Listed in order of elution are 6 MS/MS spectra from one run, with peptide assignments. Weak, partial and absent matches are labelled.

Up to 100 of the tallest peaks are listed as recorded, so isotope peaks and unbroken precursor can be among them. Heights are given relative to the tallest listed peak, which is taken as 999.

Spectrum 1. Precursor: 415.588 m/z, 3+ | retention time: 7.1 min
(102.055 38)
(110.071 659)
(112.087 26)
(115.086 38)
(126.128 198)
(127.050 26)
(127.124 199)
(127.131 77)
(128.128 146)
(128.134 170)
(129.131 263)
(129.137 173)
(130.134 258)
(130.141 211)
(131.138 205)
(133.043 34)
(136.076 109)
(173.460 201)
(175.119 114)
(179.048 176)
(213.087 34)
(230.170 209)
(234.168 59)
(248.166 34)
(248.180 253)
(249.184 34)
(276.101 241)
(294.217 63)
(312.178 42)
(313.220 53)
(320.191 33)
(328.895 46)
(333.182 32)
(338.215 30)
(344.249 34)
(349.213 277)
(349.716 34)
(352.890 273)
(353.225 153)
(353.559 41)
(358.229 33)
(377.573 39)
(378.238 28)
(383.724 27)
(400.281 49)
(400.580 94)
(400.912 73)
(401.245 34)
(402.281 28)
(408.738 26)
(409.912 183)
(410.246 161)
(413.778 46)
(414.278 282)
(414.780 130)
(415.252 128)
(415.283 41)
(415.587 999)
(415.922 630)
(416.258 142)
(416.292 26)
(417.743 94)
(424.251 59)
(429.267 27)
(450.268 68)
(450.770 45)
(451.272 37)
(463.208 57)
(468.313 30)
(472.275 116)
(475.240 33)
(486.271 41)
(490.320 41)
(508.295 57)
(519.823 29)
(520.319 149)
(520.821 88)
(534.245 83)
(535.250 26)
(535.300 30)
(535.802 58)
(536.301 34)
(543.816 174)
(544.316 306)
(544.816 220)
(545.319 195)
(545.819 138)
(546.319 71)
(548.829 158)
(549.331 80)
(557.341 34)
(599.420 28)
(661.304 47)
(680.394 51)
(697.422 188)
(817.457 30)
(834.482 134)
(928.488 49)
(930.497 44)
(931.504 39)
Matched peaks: none
Peptide call: unknown

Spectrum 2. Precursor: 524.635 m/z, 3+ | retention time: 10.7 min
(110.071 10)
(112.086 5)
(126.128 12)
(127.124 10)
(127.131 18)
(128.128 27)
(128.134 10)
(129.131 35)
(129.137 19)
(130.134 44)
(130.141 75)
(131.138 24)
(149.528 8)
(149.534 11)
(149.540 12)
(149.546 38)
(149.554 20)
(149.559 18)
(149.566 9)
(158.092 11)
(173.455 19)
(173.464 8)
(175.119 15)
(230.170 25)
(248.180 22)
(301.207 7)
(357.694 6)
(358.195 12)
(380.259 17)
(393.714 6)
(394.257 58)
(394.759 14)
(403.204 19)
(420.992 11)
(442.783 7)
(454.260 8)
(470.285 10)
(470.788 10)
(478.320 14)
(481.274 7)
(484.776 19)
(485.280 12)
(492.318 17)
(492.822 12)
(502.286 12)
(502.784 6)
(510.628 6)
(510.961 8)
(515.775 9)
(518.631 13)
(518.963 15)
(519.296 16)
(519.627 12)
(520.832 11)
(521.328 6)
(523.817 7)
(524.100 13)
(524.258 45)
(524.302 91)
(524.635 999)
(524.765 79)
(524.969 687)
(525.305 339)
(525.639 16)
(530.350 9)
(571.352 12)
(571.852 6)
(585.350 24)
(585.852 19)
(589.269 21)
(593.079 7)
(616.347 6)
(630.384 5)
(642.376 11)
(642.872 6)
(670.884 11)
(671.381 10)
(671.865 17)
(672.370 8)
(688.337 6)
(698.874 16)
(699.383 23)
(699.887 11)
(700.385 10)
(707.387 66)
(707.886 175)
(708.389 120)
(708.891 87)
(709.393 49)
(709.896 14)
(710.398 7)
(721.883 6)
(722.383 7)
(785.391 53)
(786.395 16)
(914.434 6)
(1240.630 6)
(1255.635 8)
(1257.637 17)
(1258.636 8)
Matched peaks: none
Peptide call: unknown

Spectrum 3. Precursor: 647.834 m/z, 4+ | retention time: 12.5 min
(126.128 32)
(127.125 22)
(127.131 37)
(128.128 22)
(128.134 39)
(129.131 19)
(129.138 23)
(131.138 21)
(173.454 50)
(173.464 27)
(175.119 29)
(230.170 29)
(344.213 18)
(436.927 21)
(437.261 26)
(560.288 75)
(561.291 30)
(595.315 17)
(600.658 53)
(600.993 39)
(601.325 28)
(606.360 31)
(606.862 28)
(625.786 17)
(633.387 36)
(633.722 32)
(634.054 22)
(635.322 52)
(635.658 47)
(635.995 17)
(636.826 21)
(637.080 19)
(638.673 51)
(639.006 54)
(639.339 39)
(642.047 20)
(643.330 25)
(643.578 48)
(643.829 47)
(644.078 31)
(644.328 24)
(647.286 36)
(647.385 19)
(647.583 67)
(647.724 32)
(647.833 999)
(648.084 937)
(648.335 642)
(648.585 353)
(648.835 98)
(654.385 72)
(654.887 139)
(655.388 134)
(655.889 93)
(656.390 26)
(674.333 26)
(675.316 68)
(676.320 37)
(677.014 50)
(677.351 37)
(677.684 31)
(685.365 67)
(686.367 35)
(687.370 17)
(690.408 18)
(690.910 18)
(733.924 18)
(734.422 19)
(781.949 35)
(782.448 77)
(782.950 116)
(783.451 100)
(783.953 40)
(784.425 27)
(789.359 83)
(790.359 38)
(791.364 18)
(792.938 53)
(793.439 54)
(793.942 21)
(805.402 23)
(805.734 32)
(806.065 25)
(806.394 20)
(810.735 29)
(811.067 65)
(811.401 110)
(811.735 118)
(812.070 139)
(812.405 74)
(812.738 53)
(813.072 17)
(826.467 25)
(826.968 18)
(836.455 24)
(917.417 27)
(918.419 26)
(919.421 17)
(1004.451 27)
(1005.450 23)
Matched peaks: none
Peptide call: unassigned

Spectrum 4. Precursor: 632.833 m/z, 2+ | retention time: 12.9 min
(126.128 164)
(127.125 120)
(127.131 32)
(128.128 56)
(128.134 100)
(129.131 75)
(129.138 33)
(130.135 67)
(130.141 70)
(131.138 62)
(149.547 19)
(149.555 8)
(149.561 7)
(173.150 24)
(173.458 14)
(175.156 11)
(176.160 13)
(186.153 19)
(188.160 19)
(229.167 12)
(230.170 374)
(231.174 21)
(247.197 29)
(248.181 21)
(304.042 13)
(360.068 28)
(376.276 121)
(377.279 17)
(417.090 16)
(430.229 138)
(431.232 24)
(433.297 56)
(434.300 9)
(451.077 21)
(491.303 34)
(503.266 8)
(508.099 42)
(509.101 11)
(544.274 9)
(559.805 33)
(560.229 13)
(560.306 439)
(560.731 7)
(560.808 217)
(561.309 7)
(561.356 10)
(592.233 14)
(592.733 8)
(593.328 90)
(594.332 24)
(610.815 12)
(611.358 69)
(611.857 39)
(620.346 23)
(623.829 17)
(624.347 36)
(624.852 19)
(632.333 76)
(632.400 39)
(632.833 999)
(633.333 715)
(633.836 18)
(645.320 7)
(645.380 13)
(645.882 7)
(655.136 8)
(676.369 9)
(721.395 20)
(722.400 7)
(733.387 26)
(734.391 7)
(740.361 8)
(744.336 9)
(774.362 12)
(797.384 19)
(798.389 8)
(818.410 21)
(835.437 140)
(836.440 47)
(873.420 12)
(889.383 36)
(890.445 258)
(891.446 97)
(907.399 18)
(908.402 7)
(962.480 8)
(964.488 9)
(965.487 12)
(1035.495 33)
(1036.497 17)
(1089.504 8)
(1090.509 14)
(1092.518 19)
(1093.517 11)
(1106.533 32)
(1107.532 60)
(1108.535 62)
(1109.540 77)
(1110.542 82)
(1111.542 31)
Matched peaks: 126.128 is tag reporter, 127.125 is tag reporter, 127.131 is tag reporter, 128.128 is tag reporter, 128.134 is tag reporter, 129.131 is tag reporter, 129.138 is tag reporter, 130.135 is tag reporter, 130.141 is tag reporter, 131.138 is tag reporter, 230.170 is intact tag, 231.174 is intact tag isotope, 376.276 is y1, 377.279 is y1 isotope, 491.303 is y2, 544.274 is b3, 620.346 is y3, 623.829 is prec-H2O²⁺, 632.833 is prec²⁺, 633.333 is prec²⁺ isotope, 633.836 is prec²⁺ 2nd isotope, 645.320 is b4, 721.395 is y4, 722.400 is y4 isotope, 774.362 is b5, 889.383 is b6
Peptide call: (+229.16)-C(+57.02)PGTEDK(+229.16) (prob. 40%)

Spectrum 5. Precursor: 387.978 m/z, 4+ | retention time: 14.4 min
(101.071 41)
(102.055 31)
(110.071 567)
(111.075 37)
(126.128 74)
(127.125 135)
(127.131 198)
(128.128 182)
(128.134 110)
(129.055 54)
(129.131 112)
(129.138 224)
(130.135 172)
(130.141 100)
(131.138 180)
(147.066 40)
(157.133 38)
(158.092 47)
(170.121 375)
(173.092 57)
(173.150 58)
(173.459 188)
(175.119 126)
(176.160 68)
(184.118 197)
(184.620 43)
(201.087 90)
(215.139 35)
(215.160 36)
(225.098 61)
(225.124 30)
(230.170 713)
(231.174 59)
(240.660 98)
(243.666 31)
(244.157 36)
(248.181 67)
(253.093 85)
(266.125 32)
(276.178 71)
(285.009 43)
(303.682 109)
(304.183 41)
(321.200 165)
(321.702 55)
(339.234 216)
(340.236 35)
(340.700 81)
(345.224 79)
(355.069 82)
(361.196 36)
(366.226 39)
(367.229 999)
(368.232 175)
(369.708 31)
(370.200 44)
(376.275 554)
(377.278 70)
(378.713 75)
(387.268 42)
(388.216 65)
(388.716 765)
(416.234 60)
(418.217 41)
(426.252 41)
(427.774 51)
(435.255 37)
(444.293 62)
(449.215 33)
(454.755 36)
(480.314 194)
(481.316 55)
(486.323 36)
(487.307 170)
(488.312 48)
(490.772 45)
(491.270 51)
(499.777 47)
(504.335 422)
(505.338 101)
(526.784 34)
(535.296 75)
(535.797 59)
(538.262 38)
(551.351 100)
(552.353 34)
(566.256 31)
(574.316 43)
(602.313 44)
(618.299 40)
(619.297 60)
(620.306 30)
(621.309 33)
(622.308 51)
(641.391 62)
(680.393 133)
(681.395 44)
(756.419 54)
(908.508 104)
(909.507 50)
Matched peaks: none
Peptide call: unassigned

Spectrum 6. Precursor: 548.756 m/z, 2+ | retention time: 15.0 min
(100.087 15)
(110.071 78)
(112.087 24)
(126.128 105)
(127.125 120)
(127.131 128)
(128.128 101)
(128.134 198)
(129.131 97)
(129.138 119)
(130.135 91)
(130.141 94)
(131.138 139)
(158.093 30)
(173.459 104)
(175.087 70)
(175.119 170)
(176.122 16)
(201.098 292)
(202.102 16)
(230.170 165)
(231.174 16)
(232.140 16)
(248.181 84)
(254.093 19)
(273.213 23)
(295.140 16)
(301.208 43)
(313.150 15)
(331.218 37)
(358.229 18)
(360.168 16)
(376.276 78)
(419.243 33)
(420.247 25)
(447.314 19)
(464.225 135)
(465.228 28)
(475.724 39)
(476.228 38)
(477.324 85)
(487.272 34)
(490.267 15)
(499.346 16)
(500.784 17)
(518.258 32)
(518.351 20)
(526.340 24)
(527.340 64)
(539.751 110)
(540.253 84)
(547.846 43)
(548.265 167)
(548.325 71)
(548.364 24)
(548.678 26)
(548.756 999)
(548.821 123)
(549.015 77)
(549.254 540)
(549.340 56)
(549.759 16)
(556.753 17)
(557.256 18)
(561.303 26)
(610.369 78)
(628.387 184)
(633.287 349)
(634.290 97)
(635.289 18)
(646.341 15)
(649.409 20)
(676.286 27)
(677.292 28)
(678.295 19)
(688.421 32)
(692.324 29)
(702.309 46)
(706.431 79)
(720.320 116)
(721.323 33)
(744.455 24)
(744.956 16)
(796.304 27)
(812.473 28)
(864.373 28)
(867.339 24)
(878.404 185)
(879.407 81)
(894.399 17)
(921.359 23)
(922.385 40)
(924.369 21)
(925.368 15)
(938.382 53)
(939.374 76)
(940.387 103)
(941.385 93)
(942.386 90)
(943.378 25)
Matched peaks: none
Peptide call: unknown

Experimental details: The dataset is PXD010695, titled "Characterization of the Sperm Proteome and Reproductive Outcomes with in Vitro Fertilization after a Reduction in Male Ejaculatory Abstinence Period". The sample under study is from Homo sapiens. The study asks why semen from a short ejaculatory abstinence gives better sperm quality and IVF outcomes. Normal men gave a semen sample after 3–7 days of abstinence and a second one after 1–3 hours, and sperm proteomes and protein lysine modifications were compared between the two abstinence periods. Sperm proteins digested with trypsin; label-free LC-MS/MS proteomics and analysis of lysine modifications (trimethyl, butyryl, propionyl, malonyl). Sample details: material: sperm from semen; clinical group: normal. The peptides result from digestion with trypsin. Fragmentation by HCD; spectra measured on Orbitrap Fusion.